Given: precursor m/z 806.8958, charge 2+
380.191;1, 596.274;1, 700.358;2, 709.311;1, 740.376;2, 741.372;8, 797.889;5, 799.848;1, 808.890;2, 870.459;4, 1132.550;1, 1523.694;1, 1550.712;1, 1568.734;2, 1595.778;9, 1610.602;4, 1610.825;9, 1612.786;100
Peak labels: {"b(3)": 380.19, "b(5)": 596.27, "p-H2O++": 797.89, "y(7)-H2O": 870.46, "y(9)": 1132.55, "p": 1612.79}
Matches: {"EHLTDEDK(hib)LNNAK": "less likely, 25%", "EHLTDEDKLNNAK(hib)": "less likely, 15%"}
These differ only in where the modification sits.

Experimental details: The sample was taken from Mus musculus. Sample details: material: kidney. The peptides result from digestion with trypsin. The peptides were measured on timsTOF Pro. Fragment m/z values are singly charged equivalents where a charge could be assigned, and as recorded otherwise.